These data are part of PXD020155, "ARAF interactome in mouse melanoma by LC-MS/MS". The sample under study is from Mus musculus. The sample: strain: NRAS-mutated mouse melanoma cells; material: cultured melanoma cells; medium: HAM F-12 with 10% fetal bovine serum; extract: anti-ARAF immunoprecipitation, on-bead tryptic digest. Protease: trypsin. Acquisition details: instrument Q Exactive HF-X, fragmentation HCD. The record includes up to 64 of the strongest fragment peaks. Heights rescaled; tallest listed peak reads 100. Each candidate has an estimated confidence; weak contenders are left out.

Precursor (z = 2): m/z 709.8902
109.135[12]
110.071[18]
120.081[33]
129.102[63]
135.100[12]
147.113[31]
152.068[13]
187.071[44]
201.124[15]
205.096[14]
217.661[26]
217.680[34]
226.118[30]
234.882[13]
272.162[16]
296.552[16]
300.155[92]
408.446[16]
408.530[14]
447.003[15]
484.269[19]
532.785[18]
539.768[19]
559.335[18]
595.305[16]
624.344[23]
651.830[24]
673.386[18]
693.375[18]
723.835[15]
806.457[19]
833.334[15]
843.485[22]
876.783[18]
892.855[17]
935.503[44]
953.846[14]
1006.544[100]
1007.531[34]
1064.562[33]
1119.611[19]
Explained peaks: [(147.113, "y1 +K"), (693.375, "y6"), (806.457, "y7 +L"), (935.503, "y8 +E"), (1006.544, "y9 +A"), (1119.611, "y10 +L"), (187.071, "b2 +DA"), (300.155, "b3 +L"), (484.269, "b5 +LA"), (129.102, "y1-H2O"), (595.305, "b6-H2O"), (272.162, "a3")]
Suggested sequence: DALLAELSTTKEK
Probability correct: 0.99
Modified residues: none; Formula: C61H107N15O23; Monoisotopic mass: 1417.7664 Da; Error: -0.4 ppm; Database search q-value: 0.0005; From protein: Early endosome antigen 1 (Eea1, Q8BL66); Precursor neutral mass: 1417.766 Da